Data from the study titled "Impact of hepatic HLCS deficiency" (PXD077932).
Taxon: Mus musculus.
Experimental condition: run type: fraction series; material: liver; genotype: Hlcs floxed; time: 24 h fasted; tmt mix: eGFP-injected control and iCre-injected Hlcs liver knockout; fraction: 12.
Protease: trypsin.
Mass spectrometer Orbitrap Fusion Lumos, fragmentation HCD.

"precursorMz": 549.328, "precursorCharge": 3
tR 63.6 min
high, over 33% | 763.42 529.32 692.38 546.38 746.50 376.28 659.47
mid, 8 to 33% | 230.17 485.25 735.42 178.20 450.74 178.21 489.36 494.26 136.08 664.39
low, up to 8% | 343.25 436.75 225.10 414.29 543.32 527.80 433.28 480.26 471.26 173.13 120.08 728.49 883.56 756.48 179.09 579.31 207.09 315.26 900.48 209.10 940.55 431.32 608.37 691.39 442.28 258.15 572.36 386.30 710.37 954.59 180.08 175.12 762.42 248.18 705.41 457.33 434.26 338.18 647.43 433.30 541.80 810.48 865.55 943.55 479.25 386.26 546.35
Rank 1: (tmt)-LADYAHSLGLK(tmt)
Confidence: secure
Modified residues: a TMT 6/10/11-plex tag on the N-terminus and a TMT 6/10/11-plex tag on K11
Share of listed intensity explained: 85%
Bond coverage: 10 of 10
Organism: Mus musculus
Neutral mass: 1644.962 Da
Residues the ladder does not order: none
Peak annotations: 376.28 y1+ +K(tmt), 489.36 y2+ +L, 546.38 y3+ +G, 659.47 y4+ +L, 746.50 y5+ +S, 883.56 y6+ +H, 442.28 y6++, 954.59 y7+ +A, 343.25 b1+ +(tmt)-L, 414.29 b2+ +A, 529.32 b3+ +D, 692.38 b4+ +Y, 763.42 b5+ +A, 900.48 b6+ +H, 450.74 b6++, 494.26 b7++ +S, 579.31 b9++ +LG, 728.49 y5-H2O+, 865.55 y6-H2O+, 433.28 y6-H2O++, 485.25 b7-H2O++, 541.80 b8-H2O++, 315.26 a1+, 386.30 a2+, 664.39 a4+, 735.42 a5+, 543.32 p-H2O+++, 207.09 int(HS-H2O), 209.10 int(AH), 225.10 int(HS), 258.15 int(SLG), 338.18 int(HSL), 136.08 Imm-Y, 230.17 tag ion